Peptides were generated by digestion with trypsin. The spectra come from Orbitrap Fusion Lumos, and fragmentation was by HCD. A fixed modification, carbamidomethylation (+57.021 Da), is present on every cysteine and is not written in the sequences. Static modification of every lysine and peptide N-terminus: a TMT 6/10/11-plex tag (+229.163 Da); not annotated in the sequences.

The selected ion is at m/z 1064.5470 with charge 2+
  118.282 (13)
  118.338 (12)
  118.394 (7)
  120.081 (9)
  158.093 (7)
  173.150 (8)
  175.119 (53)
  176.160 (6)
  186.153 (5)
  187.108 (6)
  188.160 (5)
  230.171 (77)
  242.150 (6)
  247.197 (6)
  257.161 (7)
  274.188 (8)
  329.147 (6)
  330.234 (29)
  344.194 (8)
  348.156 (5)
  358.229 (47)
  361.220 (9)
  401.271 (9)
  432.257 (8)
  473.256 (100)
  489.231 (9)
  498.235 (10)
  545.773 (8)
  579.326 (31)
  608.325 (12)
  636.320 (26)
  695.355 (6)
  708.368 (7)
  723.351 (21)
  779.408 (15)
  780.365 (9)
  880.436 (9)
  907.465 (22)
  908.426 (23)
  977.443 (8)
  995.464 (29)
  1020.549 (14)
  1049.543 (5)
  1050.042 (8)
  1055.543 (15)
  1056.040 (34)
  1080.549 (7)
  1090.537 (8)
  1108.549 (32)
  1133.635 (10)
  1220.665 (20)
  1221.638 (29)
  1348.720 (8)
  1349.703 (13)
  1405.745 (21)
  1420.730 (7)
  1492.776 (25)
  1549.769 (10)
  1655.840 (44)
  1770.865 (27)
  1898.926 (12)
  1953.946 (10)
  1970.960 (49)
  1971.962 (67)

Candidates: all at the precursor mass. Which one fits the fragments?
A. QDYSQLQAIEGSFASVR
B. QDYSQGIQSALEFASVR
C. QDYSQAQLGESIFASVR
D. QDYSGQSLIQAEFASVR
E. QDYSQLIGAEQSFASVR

Answer: D, QDYSGQSLIQAEFASVR.

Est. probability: 99%
Fragment assignments:
- y1, 175.119
- y2, 274.188
- y3, 361.220
- y4, 432.257
- y5, 579.326
- y6, 708.368
- y7, 779.408
- y8, 907.465
- y9, 1020.549
- y10, 1133.635
- y11, 1220.665
- y12, 1348.720
- y13, 1405.745
- y14, 1492.776
- y15, 1655.840
- y16, 1770.865
- b1, 358.229
- b2, 473.256
- b3, 636.320
- b4, 723.351
- b6, 908.426
- b7, 995.464
- b8, 1108.549
- b9, 1221.638
- b10, 1349.703
- b11, 1420.730
- b12, 1549.769
- y1-NH3, 158.093
- y2-NH3, 257.161
- y3-NH3, 344.194
- b8-H2O, 1090.537
- a1, 330.234
- a3, 608.325
- a4, 695.355
- a6, 880.436
- a8, 1080.549
- p-H2O^2, 1055.543
- p-NH3^2, 1056.040
- int. SV, 187.108
- int. IQ, 242.150
- int. QAE, 329.147
- int. AEF, 348.156
- imm. F, 120.081
- whole tag, 230.171